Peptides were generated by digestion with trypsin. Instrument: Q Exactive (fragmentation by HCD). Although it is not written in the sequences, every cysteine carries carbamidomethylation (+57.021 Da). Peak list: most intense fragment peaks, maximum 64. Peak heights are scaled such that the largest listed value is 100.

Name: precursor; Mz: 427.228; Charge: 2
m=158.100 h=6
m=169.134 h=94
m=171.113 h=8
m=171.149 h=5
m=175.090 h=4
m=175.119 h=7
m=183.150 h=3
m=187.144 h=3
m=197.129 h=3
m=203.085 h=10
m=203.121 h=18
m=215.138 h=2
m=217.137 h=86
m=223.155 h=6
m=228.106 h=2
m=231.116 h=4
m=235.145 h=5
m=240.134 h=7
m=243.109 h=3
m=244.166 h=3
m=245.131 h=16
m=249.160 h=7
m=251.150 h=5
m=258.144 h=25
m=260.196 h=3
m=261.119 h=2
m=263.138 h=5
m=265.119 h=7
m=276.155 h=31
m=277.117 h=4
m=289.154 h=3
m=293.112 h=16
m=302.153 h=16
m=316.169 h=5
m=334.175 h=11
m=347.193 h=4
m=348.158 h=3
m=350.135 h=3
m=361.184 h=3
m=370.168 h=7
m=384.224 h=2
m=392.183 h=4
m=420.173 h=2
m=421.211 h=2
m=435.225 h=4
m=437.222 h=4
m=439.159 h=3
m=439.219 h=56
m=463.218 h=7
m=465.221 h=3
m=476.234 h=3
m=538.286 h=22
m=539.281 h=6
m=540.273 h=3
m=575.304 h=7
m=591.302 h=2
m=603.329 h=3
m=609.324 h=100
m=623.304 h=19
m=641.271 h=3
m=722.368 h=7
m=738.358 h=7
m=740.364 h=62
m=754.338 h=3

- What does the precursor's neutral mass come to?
  852.441 Da, calculated as (m/z − 1.00728) × 2.

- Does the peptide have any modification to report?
  No, nothing to report.

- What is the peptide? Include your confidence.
  IMAVYEK
ID confidence: confident, 98%

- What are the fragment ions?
  internal AV = 171.113, internal MA-CO = 175.090, internal MA = 203.085, a2+ = 217.137, internal VY-CO = 235.145, b2+ = 245.131, y2-H2O+ = 258.144, internal VY = 263.138, internal YE-CO = 265.119, y2+ = 276.155, internal YE = 293.112, internal MAV = 302.153, b3+ = 316.169, internal AVY = 334.175, internal VYE = 392.183, y3-H2O+ = 421.211, y3+ = 439.219, internal AVYE = 463.218, y4+ = 538.286, y5+ = 609.324, y6+ = 740.364